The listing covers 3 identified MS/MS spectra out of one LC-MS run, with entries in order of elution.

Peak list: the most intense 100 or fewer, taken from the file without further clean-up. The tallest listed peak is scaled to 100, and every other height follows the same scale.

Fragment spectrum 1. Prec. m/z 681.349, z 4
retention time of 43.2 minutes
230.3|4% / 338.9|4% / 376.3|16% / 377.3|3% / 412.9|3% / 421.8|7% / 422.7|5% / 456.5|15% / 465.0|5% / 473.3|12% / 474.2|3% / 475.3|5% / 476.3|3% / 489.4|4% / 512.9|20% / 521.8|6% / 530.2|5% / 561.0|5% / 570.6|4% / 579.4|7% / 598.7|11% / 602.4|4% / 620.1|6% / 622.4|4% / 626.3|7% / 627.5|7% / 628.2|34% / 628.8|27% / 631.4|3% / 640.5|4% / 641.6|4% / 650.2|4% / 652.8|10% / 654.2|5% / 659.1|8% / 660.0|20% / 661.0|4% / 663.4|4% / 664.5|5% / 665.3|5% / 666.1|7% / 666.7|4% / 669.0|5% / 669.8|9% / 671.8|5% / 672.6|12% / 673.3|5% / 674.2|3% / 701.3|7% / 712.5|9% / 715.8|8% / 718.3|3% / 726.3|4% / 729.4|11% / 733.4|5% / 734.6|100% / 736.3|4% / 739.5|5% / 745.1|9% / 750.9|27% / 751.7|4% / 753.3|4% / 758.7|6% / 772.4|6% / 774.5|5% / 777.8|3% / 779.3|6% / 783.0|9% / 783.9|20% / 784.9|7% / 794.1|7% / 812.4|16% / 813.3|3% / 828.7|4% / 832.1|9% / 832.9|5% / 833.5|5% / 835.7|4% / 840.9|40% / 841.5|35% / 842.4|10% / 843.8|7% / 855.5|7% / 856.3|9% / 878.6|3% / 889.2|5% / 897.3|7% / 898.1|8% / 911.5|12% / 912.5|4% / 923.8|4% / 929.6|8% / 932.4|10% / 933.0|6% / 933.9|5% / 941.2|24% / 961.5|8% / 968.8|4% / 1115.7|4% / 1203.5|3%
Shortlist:
1) [+229.1629]-LEEQLSINVYDYNC[+57.0215]HVDLIR: confident
Mods: a TMT 6/10/11-plex tag on the N-terminus and carbamidomethylation on C14; Explained intensity: 26%; Cleavages seen: 7 of 19; Stretches of unproven order: L1-Q4, D11-R20
Peak identities: 734.6 -> y11^2, 840.9 -> y13^2, 941.2 -> y15^2, 783.9 -> y12^2, 911.5 -> b6-18, 729.4 -> b4, 652.8 -> y10^2, 832.1 -> y13-18^2, 929.6 -> b6

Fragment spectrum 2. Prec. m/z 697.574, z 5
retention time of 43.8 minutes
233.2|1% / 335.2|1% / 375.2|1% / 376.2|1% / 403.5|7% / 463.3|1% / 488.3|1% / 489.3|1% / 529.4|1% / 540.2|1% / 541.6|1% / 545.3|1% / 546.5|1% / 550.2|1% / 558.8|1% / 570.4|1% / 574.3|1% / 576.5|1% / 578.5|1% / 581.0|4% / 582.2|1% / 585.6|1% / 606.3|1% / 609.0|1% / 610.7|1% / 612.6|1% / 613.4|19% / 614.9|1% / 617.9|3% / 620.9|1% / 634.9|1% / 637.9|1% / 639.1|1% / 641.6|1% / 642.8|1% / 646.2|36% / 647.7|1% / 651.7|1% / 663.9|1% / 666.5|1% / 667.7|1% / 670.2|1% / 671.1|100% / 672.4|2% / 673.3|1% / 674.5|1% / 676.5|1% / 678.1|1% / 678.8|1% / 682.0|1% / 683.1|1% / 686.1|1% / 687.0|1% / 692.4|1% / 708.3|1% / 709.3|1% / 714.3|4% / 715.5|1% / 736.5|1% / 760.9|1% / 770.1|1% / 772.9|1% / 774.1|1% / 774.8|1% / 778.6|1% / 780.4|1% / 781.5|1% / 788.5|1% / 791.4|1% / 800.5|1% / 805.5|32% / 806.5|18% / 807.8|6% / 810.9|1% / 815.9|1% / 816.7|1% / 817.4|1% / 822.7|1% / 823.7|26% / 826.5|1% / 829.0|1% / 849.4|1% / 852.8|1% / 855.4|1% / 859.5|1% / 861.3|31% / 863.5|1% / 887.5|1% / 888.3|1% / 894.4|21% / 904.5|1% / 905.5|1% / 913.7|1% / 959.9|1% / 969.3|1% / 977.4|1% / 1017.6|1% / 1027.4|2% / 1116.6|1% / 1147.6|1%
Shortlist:
1) [+229.1629]-VTNNMQRPGFATHAASINPTELVPYGLSLR: probable
Mods: a TMT 6/10/11-plex tag on the N-terminus; Explained intensity: 16%; Cleavages seen: 1 of 29; Stretches of unproven order: V1-V23, P24-R30
Peak identities: 805.5 -> y7, 806.5 -> y7+i, 403.5 -> y7^2

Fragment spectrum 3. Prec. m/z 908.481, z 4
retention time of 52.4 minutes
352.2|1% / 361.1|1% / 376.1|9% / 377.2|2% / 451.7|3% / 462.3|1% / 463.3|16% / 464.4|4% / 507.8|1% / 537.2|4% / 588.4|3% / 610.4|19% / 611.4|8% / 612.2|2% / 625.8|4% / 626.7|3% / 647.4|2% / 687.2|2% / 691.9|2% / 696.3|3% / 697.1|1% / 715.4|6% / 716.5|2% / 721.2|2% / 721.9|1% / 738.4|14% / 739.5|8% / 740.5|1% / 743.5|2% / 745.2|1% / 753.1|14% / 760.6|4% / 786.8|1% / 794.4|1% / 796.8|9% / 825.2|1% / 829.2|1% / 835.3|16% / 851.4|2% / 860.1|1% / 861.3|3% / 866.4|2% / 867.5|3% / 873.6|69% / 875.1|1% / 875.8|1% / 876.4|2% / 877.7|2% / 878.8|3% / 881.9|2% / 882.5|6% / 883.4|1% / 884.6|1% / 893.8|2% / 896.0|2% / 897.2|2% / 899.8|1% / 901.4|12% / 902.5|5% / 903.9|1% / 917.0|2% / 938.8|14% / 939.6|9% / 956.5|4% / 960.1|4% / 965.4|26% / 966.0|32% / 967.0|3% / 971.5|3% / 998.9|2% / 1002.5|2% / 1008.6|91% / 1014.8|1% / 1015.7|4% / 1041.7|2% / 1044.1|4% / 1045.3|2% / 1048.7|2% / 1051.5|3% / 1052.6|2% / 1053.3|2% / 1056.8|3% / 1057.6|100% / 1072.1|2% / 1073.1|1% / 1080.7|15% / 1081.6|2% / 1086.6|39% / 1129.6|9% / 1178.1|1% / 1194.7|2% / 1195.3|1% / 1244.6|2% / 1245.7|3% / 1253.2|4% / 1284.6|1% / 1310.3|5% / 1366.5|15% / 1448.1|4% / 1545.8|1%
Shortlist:
1) [+229.1629]-MHAAYIRPGGVHQDLPLGLMDDIYQFSK[+229.1629]: confident
Mods: a TMT 6/10/11-plex tag on the N-terminus and a TMT 6/10/11-plex tag on K28; Explained intensity: 22%; Cleavages seen: 9 of 27; Stretches of unproven order: M1-H12, Q13-L15, P16-L19, M20-D21, D22-I23
Peak identities: 965.4 -> b24^3, 610.4 -> y3, 463.3 -> y2, 738.4 -> y4, 938.8 -> b15^2, 753.1 -> b19^3, 901.4 -> y5, 1129.6 -> y7, 376.1 -> y1, 739.5 -> y4+i, 611.4 -> y3+i, 902.5 -> y5+i, 760.6 -> b12^2, 464.4 -> y2+i, 377.2 -> y1+i

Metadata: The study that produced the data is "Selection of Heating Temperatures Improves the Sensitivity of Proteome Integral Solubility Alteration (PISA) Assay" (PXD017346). Origin (species): Homo sapiens. Recorded for this sample: material: cell line lysate. The digesting enzyme was trypsin. Acquisition: CID on Orbitrap Fusion. The fragment scans are low resolution (about ±0.5 m/z).